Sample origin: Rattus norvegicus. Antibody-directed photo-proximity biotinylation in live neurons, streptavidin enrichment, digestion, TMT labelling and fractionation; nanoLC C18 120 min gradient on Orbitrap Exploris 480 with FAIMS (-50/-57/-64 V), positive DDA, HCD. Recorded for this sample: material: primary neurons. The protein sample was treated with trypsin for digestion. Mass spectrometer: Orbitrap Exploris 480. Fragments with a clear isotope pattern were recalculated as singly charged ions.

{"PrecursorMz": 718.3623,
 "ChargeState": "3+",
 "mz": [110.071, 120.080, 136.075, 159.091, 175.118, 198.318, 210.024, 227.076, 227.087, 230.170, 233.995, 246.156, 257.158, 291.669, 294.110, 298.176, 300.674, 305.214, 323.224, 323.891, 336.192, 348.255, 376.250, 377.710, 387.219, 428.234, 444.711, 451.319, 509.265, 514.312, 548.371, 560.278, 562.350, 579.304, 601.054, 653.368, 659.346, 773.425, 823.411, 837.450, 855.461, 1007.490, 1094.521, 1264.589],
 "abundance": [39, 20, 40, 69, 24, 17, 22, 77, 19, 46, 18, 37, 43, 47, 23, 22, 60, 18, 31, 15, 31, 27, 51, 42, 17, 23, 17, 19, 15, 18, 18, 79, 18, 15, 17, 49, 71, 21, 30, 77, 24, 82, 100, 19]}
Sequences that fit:
  [+304.2071]-AHSATTWSGQYVGGAEAR [0.99]
Mods: a TMTpro tag on the N-terminus; Formula: C87[13C]7H142N26[15N]2O30; Precursor error: +1.3 ppm; Bond coverage: 10 of 17; Species: Streptomyces avidinii
Annotation:
  1094.521 y11
  1007.490 y10
  560.278 y6
  659.346 y7
  159.091 imm. W
  300.674 b3++
  376.250 b1
  653.368 b4-H2O
  291.669 b3-H2O++
  257.158 b2++
  377.710 b5-H2O++
  136.075 imm. Y
  110.071 imm. H
  246.156 y2
  336.192 b4++
  348.255 a1
  175.118 y1
  855.461 b6-H2O
  428.234 b6-H2O++
  305.214 cleaved tag